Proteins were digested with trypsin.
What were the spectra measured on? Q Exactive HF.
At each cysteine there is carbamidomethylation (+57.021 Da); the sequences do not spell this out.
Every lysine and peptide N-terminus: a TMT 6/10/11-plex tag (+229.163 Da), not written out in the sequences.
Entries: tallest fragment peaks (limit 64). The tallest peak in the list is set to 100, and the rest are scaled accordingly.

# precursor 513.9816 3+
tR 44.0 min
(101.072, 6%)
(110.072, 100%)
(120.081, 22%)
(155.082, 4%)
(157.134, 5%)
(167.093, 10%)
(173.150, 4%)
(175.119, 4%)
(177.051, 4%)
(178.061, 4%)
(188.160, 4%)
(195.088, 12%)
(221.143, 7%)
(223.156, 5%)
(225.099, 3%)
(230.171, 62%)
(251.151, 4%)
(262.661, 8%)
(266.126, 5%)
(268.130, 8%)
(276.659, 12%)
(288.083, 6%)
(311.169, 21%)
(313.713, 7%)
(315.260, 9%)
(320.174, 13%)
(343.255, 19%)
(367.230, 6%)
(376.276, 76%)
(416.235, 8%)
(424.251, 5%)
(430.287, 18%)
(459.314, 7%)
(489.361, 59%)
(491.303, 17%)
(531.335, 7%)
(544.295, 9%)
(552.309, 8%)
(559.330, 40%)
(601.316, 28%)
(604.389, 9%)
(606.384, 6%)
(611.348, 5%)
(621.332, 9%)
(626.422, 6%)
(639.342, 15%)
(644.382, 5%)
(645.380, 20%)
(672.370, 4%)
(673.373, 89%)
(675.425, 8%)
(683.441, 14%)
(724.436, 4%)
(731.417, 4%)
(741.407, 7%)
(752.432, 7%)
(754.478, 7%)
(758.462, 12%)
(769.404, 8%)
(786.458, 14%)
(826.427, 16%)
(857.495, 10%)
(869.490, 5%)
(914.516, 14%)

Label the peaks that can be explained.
{"110.072": "imm(H)", "376.276": "y1", "230.171": "tag ion", "311.169": "b4-H2O++", "491.303": "y2", "639.342": "b4", "320.174": "b4++", "276.659": "b3++", "604.389": "y3", "621.332": "b4-H2O", "552.309": "b3", "675.425": "y4", "752.432": "b5", "101.072": "imm(Q)", "367.230": "b1", "424.251": "b2", "611.348": "a4", "724.436": "a5"}

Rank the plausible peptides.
{"HGQSLLALDK": 0.99}